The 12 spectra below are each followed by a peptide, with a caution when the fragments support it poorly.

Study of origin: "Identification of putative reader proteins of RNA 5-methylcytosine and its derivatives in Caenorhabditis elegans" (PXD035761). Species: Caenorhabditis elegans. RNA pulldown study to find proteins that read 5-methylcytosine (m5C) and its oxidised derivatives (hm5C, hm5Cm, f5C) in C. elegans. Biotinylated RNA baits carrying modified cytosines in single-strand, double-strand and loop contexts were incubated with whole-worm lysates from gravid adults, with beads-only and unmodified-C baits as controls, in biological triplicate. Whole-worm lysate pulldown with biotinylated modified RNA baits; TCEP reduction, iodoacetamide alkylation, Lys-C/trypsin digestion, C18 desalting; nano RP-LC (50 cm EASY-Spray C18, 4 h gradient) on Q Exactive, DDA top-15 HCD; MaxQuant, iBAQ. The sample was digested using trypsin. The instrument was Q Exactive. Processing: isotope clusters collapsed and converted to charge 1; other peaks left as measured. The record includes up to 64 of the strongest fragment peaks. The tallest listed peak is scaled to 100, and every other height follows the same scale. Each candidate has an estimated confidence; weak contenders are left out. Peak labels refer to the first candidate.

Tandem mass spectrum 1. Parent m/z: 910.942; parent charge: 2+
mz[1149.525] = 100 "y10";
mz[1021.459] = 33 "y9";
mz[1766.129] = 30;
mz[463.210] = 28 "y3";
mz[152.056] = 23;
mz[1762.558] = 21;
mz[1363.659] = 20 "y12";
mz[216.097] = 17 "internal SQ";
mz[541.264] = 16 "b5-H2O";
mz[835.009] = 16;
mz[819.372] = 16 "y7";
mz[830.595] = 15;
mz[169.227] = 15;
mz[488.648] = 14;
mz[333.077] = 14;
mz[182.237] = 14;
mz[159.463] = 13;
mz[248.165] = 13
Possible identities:
1. LSQETIQTTGS[Formyl]AIQC[Carbamidomethyl]R - 35%
2. anything else - 65%
Measured neutral mass: 1819.869 Da

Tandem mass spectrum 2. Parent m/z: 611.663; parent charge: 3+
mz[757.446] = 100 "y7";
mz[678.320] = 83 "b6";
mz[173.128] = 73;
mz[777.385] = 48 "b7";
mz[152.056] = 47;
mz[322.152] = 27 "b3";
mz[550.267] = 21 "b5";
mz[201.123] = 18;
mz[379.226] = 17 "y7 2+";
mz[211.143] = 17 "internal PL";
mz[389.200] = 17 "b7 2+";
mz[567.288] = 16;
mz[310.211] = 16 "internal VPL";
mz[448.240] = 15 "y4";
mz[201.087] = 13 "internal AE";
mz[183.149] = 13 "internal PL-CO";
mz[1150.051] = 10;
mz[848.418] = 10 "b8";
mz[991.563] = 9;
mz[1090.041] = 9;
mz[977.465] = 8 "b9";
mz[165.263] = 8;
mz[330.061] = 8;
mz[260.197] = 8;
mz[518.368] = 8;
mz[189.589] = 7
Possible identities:
1. [Formyl]-GHVIDQVAEVPLVVSDK - 80%
2. anything else - 20%
Measured neutral mass: 1831.967 Da

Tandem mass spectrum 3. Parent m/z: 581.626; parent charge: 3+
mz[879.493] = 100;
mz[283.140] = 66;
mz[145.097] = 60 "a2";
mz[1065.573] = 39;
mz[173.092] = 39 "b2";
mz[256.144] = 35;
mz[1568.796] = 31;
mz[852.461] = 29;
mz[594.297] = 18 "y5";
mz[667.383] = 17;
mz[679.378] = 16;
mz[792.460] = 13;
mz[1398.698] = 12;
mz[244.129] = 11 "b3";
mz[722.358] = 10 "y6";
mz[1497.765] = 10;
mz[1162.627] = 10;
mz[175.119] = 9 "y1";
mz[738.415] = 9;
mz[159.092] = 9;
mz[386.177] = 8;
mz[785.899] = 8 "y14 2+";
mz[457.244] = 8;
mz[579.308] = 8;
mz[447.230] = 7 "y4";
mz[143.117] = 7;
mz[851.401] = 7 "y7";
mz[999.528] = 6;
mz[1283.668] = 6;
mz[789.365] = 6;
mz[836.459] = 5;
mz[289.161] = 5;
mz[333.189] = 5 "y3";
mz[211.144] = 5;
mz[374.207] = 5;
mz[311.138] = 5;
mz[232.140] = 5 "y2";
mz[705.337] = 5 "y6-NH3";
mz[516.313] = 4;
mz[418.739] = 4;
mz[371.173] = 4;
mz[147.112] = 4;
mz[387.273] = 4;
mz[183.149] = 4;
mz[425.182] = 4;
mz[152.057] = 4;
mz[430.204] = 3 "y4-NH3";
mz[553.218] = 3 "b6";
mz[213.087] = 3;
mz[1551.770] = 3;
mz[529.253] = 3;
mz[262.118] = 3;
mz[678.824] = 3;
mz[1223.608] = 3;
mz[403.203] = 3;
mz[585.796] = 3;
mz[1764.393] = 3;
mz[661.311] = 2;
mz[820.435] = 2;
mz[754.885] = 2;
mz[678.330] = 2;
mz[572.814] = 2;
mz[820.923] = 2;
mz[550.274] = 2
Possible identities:
1. TAAVDALLIEQFNTGR + an aluminium ion in place of three protons (+23.958 Da) (site open) - 90%
Measured neutral mass: 1741.856 Da

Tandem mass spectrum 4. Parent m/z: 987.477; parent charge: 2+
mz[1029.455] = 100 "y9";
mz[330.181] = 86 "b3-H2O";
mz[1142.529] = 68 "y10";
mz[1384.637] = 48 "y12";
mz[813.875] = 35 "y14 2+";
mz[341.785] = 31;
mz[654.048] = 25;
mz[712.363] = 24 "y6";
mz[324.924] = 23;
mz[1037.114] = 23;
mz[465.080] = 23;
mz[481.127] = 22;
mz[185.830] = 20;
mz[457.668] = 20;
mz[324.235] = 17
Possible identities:
1. VTFLENQLN[Deamidated]SDAHEEVK - 80%
2. anything else - 20%
Measured neutral mass: 1972.939 Da

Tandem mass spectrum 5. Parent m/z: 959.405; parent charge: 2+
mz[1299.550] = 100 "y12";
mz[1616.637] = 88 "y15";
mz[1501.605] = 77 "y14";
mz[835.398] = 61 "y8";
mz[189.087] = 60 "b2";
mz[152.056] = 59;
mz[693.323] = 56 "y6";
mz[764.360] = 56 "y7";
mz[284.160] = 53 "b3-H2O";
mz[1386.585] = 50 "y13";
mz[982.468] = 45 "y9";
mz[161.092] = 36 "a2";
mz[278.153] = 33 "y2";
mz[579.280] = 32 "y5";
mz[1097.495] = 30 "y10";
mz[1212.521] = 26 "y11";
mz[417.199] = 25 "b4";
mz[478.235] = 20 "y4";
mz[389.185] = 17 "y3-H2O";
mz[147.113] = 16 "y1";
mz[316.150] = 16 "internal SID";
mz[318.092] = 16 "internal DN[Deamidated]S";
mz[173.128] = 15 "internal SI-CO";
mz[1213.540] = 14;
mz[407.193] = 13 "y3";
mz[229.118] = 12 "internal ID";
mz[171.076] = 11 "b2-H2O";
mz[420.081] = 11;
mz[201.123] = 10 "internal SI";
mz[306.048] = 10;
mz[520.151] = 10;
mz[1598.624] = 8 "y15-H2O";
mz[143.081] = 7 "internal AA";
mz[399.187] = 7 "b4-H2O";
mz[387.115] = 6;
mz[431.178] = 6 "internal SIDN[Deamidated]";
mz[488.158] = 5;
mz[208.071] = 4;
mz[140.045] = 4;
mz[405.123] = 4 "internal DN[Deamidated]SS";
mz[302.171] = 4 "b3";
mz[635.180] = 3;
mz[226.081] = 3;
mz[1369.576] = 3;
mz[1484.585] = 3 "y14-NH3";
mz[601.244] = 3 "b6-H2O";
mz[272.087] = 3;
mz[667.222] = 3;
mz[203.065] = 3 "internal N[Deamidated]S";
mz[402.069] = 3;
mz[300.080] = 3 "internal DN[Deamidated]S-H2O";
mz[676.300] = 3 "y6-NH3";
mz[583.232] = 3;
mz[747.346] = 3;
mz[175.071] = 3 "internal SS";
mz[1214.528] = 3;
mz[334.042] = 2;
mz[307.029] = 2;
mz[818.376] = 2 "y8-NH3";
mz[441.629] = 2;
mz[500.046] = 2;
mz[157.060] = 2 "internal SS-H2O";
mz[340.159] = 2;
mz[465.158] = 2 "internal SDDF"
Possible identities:
1. TSIDN[Deamidated]SSDDFAANTAEMK - 99%
Explained intensity: 87%
Measured neutral mass: 1916.795 Da

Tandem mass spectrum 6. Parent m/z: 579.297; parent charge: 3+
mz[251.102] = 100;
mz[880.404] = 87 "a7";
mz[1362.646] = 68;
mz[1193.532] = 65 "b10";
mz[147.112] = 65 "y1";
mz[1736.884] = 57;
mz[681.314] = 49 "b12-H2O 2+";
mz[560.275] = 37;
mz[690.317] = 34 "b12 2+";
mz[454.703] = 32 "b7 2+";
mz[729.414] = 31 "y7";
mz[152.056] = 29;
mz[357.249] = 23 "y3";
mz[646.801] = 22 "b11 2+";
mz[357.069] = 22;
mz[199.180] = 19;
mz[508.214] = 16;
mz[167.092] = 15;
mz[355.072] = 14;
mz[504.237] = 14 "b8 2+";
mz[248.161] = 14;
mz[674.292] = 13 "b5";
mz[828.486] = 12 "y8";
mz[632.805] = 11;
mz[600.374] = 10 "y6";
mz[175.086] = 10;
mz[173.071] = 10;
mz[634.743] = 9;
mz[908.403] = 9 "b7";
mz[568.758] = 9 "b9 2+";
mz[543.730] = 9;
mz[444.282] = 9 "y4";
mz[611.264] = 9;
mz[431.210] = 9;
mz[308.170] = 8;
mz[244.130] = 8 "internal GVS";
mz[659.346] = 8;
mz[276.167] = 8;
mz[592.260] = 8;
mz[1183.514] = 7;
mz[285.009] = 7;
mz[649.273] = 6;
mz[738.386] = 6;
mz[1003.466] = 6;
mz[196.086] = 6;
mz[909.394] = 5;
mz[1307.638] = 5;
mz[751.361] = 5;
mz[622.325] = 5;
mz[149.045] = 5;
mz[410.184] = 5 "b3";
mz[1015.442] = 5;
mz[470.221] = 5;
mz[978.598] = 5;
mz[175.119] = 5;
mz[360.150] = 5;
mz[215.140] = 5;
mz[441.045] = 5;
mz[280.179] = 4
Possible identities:
1. TNH[Carbamidomethyl]YTPHVEGVSPLK - 70%
2. anything else - 30%
Measured neutral mass: 1734.869 Da

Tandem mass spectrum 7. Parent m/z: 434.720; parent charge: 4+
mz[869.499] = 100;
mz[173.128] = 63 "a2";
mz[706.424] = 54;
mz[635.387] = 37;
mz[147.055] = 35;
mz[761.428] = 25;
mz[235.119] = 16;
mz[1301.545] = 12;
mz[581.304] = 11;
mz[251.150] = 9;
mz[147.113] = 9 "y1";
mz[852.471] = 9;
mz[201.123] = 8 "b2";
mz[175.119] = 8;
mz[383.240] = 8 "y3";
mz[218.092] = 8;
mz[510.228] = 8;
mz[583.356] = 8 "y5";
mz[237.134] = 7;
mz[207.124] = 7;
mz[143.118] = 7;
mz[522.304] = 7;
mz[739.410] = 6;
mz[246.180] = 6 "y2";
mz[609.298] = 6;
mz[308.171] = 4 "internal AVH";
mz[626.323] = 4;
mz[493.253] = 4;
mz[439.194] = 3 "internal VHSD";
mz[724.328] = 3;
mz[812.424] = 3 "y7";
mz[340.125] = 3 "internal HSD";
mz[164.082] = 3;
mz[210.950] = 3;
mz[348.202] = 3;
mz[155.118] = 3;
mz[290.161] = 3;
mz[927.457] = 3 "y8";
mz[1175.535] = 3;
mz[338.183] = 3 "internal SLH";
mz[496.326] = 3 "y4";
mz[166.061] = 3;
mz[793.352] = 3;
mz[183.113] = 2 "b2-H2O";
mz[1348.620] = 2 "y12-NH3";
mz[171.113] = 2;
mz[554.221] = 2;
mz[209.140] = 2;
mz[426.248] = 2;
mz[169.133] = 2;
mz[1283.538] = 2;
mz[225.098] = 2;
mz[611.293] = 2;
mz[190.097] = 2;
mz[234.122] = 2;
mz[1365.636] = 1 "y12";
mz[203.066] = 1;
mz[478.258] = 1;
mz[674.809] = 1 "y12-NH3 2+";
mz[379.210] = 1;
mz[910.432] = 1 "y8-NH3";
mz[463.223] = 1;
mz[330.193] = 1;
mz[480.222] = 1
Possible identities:
1. TVAVHSDVDS[Formyl]NSLHVK - 70%
2. anything else - 30%
Measured neutral mass: 1734.851 Da

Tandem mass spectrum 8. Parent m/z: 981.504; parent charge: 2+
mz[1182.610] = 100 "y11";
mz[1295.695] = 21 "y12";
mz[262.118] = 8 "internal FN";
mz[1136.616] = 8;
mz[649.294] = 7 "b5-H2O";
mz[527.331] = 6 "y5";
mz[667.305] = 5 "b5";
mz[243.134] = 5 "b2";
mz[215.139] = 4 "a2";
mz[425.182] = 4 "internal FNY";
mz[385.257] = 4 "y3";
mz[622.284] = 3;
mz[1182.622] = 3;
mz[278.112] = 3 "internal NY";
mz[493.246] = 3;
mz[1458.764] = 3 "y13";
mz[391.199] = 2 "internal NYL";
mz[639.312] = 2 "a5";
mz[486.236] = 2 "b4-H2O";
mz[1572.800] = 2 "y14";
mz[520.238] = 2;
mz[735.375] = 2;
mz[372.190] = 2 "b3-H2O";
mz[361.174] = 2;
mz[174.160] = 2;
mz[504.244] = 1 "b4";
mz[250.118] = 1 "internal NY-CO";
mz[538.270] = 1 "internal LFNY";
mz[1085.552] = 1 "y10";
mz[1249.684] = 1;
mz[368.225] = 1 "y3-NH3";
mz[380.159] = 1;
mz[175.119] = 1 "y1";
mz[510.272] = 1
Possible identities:
1. ELFNYLPLS[Formyl]NTDAAPIR - 50%
2. ELFNYLPLSNT[Formyl]DAAPIR - 35%
3. anything else - 15%
The site of the modification is ambiguous.
Measured neutral mass: 1960.993 Da

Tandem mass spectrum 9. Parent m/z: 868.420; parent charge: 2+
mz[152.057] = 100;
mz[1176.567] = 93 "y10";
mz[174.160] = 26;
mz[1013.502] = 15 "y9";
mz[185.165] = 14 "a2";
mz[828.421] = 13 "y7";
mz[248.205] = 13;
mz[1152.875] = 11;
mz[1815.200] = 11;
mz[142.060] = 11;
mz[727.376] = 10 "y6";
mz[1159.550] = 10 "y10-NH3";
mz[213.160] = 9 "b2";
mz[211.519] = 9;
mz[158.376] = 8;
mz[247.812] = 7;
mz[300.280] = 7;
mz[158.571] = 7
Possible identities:
1. IVDTMYNATNN[Ammonia-loss]ELVR - 20%
2. IVDTMYNATN[Ammonia-loss]NELVR - 20%
3. anything else - 60%
The site of the modification is ambiguous.
Measured neutral mass: 1734.825 Da

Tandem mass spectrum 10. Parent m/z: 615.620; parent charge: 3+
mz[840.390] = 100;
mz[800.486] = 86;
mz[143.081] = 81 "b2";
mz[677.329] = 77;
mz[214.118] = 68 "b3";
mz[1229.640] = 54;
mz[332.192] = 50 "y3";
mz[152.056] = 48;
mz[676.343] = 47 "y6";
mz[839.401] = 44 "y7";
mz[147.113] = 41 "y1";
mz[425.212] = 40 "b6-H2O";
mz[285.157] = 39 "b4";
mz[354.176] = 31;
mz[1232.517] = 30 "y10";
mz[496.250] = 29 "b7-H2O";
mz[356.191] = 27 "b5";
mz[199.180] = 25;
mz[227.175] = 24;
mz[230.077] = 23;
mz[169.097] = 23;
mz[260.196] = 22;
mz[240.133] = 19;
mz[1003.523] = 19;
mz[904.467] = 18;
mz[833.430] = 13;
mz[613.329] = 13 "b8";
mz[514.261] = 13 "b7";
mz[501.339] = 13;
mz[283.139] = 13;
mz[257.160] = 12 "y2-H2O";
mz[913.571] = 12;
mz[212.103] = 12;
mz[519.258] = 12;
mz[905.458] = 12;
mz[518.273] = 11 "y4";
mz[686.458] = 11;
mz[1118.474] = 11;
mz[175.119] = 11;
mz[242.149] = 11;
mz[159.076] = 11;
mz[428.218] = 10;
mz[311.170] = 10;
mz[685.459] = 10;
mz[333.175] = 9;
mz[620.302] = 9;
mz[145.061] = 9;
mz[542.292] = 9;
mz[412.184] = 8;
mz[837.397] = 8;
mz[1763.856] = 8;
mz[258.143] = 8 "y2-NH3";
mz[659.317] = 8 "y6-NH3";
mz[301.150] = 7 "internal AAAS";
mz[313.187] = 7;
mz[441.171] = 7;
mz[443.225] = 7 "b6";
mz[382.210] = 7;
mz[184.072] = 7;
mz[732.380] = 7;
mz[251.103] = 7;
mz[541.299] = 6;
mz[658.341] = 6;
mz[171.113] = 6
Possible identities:
1. AAAAASAVN[Deamidated]DYYGTWGQK - 30%
2. AAAAASAVNDYYGTWGQ[Deamidated]K - 25%
3. anything else - 45%
The site of the modification is ambiguous.
Measured neutral mass: 1843.838 Da

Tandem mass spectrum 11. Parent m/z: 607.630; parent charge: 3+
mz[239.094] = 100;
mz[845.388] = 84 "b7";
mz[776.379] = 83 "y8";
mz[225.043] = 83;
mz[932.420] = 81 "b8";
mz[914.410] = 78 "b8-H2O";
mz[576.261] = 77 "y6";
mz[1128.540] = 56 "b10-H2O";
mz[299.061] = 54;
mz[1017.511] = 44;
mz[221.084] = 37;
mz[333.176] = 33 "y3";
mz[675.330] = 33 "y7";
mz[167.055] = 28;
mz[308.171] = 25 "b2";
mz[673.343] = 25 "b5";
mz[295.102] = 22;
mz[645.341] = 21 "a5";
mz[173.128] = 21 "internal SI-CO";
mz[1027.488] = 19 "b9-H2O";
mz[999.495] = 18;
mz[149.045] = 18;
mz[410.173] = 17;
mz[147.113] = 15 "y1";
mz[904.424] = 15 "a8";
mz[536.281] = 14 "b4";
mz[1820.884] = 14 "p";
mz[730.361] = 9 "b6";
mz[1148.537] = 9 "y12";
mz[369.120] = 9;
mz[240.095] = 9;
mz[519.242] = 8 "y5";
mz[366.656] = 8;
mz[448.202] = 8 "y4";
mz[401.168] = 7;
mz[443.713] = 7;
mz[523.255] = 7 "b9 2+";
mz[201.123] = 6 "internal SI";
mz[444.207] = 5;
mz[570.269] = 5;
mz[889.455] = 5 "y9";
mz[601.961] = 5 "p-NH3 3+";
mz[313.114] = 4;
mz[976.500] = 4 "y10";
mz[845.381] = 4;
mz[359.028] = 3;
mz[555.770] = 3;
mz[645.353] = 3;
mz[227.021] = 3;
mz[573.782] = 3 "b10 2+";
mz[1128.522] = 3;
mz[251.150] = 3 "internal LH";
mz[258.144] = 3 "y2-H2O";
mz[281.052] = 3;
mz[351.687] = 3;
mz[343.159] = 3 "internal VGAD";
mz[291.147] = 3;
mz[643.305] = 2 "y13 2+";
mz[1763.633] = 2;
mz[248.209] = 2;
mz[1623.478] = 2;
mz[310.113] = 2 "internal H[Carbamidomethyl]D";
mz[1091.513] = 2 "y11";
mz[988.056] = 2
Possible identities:
1. LH[Carbamidomethyl]DLHGDSITVGADGEK - 50%
2. [Carbamidomethyl]-LHDLHGDSITVGADGEK - 20%
3. anything else - 30%
The site of the modification is ambiguous.
Measured neutral mass: 1819.868 Da

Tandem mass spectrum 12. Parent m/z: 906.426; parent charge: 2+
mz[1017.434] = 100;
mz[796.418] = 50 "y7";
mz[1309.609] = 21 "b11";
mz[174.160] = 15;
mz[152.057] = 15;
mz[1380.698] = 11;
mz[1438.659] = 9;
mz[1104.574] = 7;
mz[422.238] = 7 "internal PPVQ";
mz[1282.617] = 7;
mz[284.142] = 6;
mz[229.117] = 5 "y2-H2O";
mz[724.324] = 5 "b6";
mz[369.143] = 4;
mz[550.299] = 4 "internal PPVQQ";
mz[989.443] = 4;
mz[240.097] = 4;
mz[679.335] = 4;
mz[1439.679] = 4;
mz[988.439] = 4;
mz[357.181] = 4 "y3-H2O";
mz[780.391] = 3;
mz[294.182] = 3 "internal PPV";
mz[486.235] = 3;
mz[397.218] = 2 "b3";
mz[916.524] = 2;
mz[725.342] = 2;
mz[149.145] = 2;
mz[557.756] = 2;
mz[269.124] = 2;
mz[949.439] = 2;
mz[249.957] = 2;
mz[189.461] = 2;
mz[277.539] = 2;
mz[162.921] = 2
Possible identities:
1. [Delta:H(2)C(2)]-VDRPDDYEPPVQQEV - 35%
2. anything else - 65%
Measured neutral mass: 1810.837 Da